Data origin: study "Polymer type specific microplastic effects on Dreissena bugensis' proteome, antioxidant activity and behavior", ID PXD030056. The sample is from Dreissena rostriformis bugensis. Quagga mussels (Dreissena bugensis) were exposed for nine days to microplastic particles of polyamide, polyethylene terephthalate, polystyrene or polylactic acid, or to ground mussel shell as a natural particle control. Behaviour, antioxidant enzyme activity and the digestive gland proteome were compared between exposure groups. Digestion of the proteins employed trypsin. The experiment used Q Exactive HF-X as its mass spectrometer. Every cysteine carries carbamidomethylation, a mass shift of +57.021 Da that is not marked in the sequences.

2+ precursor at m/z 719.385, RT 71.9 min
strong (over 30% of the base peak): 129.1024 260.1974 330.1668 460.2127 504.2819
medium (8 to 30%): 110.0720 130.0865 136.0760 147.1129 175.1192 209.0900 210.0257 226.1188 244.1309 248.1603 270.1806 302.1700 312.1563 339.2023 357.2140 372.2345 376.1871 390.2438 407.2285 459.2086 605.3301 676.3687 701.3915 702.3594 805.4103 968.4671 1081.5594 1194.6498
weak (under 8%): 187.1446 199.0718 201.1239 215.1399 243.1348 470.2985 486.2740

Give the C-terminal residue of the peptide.
Lysine, i.e. K.

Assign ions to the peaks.
* 147.11 = y1
* 407.23 = y3
* 504.28 = y4
* 605.33 = y5
* 676.37 = y6
* 805.41 = y7
* 968.47 = y8
* 1081.56 = y9
* 1194.65 = y10
* 244.13 = b2
* 357.21 = b3
* 470.30 = b4
* 129.10 = y1-H2O
* 130.09 = y1-NH3
* 486.27 = y4-H2O
* 226.12 = b2-H2O
* 339.20 = b3-H2O
* 136.08 = imm Y

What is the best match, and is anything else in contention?
1. DKLIYEATPPYK (very strong)

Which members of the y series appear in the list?
y1, y3, y4, y5, y6, y7, y8, y9 and y10.

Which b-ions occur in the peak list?
b2, b3 and b4.